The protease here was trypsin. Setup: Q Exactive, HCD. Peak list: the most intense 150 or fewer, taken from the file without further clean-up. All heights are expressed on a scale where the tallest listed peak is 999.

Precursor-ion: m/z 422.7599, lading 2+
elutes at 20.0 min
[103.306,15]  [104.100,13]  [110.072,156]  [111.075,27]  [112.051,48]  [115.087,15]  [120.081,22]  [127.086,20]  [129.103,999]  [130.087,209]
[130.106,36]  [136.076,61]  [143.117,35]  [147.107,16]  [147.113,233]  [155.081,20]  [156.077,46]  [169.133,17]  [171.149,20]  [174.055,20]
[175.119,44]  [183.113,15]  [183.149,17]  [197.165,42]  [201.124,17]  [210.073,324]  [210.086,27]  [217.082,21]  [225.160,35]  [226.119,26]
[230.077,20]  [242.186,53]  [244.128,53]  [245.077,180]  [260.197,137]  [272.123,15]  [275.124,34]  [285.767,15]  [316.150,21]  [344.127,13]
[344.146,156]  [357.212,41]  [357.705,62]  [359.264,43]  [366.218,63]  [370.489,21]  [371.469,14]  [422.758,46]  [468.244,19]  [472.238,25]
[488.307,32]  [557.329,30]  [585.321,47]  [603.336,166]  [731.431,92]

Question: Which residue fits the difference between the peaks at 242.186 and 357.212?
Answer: Observed 115.026, residue mass 115.027, matched to aspartate (D).

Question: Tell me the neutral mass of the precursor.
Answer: 843.505 Da, the result of (m/z minus 1.00728) times 2.

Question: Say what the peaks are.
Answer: y1-18 129.103 | y1-17 130.087 | y1-18+i 130.106 | y1 147.113 | b2-17 225.160 | b2 242.186 | y2 260.197 | int. DEV 344.146 | b3 357.212 | y6-17^2 357.705 | y3 359.264 | y6^2 366.218 | parent^2 422.758 | b4-18 468.244 | int. KDEV 472.238 | y4 488.307 | a5 557.329 | b5 585.321 | y5 603.336 | y6 731.431

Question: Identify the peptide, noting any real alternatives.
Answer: LKDEVLK
Estimated confidence: probable

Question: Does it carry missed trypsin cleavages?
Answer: Yes, 1; the enzyme did not cut after K2.

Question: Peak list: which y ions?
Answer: y1, y2, y3, y4, y5 and y6.

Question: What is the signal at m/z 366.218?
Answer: The signal at m/z 366.218 corresponds to y6^2, namely the last 6 residues (KDEVLK), charge 2+.